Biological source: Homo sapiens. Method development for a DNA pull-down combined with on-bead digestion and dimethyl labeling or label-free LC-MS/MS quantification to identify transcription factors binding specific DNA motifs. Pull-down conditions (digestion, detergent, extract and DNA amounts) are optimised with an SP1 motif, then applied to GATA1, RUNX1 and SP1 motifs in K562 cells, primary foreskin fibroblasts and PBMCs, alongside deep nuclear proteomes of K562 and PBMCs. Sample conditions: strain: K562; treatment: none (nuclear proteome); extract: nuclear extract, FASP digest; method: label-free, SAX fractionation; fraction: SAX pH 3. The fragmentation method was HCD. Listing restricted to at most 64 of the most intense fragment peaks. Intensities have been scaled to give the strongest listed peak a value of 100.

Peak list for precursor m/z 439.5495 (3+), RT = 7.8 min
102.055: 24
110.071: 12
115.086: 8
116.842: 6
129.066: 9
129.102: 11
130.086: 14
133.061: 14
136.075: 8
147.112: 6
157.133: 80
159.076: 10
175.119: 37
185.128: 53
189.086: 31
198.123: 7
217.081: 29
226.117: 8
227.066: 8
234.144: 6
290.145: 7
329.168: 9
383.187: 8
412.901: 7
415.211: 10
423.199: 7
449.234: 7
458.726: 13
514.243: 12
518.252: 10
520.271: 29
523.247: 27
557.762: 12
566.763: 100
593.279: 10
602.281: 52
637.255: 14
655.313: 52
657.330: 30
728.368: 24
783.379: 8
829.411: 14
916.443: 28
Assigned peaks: y1 (147.11); y2 (234.14); y4 (449.23); y5 (520.27); y6 (657.33); y6++ (329.17); y7 (728.37); y8 (829.41); y8++ (415.21); y9 (916.44); y9++ (458.73); y10++ (523.25); y11++ (566.76); y12++ (602.28); b2 (185.13); y1-H2O (129.10); y1-NH3 (130.09); y10-H2O++ (514.24); y11-H2O++ (557.76); y12-H2O++ (593.28); b4-H2O (383.19); a2 (157.13); internal-AS (159.08); internal-ST (189.09); internal-SE (217.08); imm(E) (102.06); imm(H) (110.07)
Best match: LASESTAHAQSSK (high, 90%)
Formula: C53H89N17O22
Mass error: -7.7 ppm